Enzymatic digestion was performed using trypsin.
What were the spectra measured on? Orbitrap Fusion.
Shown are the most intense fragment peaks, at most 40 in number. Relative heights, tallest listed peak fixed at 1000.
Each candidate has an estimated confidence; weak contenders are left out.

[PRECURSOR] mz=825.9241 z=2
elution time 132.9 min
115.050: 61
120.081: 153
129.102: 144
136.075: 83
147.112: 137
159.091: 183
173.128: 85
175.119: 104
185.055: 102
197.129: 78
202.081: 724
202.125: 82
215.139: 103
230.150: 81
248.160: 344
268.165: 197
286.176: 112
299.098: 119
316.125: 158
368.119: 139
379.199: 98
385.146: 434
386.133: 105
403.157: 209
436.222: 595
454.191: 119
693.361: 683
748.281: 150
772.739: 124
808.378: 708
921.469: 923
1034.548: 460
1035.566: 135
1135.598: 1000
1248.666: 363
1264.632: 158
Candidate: SNNSLTIIDSGIGMTK
Confidence: 99%
Modified residues: none | Elemental formula: C68H119N19O26S | Mass error: +2.5 ppm | Explained intensity: 80% | Neutral mass: 1649.834 Da
Ion assignments: y1-H2O 129.10, y1 147.11, b2-NH3 185.06, int. LT-H2O 197.13, b2 202.08, int. LT 215.14, y2-H2O 230.15, y2 248.16, b3-NH3 299.10, b3 316.13, y3 379.20, b4-H2O 385.15, b4-NH3 386.13, b4 403.16, y4 436.22, y7 693.36, y8 808.38, y9 921.47, y10 1034.55, y11 1135.60, y12 1248.67